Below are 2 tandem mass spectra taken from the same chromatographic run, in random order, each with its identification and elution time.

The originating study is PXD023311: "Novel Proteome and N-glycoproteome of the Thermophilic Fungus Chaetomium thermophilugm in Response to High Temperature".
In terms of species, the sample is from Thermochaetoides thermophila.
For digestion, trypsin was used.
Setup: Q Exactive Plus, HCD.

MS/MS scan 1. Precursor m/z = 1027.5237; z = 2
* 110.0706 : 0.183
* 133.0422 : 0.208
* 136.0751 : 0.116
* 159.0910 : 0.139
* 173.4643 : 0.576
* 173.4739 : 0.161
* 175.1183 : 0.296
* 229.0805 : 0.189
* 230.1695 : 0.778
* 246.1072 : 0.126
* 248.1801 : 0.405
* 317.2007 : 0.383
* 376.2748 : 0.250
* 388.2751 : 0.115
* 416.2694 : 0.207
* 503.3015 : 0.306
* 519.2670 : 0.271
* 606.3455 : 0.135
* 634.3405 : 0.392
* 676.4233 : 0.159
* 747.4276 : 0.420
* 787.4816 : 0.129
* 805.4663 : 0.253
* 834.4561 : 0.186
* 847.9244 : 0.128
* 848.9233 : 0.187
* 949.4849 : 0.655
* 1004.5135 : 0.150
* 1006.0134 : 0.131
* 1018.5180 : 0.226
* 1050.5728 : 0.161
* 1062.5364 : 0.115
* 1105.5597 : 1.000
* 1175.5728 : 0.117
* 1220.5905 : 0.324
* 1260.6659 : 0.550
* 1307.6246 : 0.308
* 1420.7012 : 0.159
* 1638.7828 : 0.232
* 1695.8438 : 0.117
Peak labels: 175.1183 -> y1, 519.2670 -> y4, 1004.5135 -> y9, 1105.5597 -> y10, 1220.5905 -> y11, 1307.6246 -> y12, 1420.7012 -> y13, 1638.7828 -> y15, 317.2007 -> b1, 416.2694 -> b2, 503.3015 -> b3, 634.3405 -> b4, 747.4276 -> b5, 834.4561 -> b6, 949.4849 -> b7, 388.2751 -> a2, 606.3455 -> a4, 1018.5180 -> parent-H2O++, 159.0910 -> imm W, 230.1695 -> whole tag
Assignment: (tmt)-SVSMLSN(deam)TTAIAEAWSR, almost certain, 99%
Eluted at 32.3 min

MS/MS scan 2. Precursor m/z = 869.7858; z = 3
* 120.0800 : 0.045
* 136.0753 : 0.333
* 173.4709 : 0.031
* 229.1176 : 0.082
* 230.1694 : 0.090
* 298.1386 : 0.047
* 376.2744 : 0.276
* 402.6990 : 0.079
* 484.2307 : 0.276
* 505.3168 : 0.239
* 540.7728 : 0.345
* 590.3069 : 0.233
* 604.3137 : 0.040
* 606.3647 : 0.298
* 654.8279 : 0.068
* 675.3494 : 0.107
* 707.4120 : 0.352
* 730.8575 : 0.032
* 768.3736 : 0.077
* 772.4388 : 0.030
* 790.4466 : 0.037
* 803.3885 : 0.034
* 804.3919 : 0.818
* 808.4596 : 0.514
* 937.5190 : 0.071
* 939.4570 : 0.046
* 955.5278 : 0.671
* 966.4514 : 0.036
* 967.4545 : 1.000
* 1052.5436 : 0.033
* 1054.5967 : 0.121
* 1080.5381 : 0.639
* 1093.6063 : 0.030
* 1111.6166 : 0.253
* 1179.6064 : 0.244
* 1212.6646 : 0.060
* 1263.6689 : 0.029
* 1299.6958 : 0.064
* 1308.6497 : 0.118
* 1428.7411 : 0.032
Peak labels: 376.2744 -> y1, 505.3168 -> y2, 606.3647 -> y3, 707.4120 -> y4, 808.4596 -> y5, 955.5278 -> y6, 1054.5967 -> y7, 1111.6166 -> y8, 1212.6646 -> y9, 1299.6958 -> y10, 1428.7411 -> y11, 604.3137 -> b4, 675.3494 -> b5, 804.3919 -> b6, 967.4545 -> b7, 1080.5381 -> b8, 1179.6064 -> b9, 1308.6497 -> b10, 790.4466 -> y5-H2O, 937.5190 -> y6-H2O, 1093.6063 -> y8-H2O, 939.4570 -> a7, 1052.5436 -> a8, 229.1176 -> internal-VE, 120.0800 -> imm F, 136.0753 -> imm Y, 230.1694 -> whole tag
Assignment: (tmt)-SETGAEYIVESTGVFTTTEK(tmt), almost certain, 99%
Eluted at 30.2 min